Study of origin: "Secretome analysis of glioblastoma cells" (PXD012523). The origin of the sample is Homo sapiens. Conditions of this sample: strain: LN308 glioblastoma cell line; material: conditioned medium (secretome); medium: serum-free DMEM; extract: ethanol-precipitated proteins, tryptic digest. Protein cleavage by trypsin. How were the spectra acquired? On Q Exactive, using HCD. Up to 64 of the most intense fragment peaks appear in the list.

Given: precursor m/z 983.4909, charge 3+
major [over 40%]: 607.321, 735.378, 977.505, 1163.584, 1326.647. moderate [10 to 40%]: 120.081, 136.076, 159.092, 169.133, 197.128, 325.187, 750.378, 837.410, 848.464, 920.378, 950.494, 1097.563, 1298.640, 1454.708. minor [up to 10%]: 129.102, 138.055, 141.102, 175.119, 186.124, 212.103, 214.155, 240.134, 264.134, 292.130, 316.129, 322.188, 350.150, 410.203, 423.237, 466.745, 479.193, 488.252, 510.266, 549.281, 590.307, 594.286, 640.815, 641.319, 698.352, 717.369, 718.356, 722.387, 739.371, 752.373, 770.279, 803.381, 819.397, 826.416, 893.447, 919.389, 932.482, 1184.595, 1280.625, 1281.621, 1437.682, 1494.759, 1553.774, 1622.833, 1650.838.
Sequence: [+57.0215]-KASYSGVSLFSNPVQYWEIQPSTFR (50%); else K[+57.0215]ASYSGVSLFSNPVQYWEIQPSTFR (30%); else other (20%)
Localization is not certain.
Species: Homo sapiens
Fragment ions (top candidate):
120.08 b2-18^2+
136.08 Y immonium
159.09 W immonium
169.13 internal-PV-28
175.12 y1
186.12 b1
197.13 internal-PV
212.10 internal-NP
240.13 b2-17
264.13 internal-QY-28
292.13 internal-QY
316.13 internal-WE
322.19 y2
325.19 internal-PVQ
350.15 internal-YW
410.20 b8-18^2+
423.24 y3
466.75 b9-18^2+
479.19 internal-YWE
488.25 internal-PVQY
510.27 y4
549.28 b10^2+
594.29 b5
607.32 y5
640.82 b12-18^2+
641.32 b12-18^2+ isotope
698.35 b13^2+
717.37 y6-18
718.36 y6-17
722.39 a7
735.38 y6
739.37 b14-17^2+
750.38 b7
819.40 b8-18
837.41 b8
848.46 y7
893.45 b16^2+
932.48 b9-18
950.49 b9
977.51 y8
1097.56 b10
1163.58 y9
1184.60 b11
1280.63 b12-18
1281.62 b12-17
1298.64 b12
1326.65 y10
1437.68 y11-17
1454.71 y11
1494.76 b14
1553.77 y12
1650.84 y13